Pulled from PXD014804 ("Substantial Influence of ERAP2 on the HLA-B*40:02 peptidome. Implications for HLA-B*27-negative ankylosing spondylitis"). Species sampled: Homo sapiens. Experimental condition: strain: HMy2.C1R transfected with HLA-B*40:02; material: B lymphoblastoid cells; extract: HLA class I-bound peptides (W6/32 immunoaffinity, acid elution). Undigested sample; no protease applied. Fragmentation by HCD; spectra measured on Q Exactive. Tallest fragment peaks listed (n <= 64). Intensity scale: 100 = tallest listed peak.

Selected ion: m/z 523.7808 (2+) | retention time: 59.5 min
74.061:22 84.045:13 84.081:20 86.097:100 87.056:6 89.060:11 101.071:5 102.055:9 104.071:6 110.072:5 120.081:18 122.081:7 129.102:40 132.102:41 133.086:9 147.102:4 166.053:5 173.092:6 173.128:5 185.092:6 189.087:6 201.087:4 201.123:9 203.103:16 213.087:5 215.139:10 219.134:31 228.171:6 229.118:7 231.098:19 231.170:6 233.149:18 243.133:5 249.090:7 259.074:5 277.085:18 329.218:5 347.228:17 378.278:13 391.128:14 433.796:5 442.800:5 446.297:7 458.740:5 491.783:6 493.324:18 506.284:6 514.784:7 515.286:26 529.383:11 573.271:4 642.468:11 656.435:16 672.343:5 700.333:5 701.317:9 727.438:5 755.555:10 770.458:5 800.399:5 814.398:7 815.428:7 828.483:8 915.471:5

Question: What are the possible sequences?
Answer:
1. M[+15.9949]ENPIVKSL (almost certain)

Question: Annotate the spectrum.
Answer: 86.097 (immonium L/I); 132.102 (y1); 219.134 (y2); 84.081 (immonium K-NH3); 277.085 (b2); 347.228 (y3); 656.435 (y6); 391.128 (b3); 84.045 (immonium E-H2O); 215.139 (y4-NH3++); 201.123 (y2-H2O); 102.055 (immonium E); 249.090 (a2); 446.297 (y4); 491.783 (precursor-CH4SO++); 87.056 (immonium N); 259.074 (b2-H2O); 672.343 (a6); 700.333 (b6); 329.218 (y3-H2O); 213.087 (b2-CH4SO)

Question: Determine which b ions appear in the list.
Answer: b2, b3 and b6.

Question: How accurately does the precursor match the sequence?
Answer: Since the calculated m/z is 523.7812, the error works out to -0.7 ppm.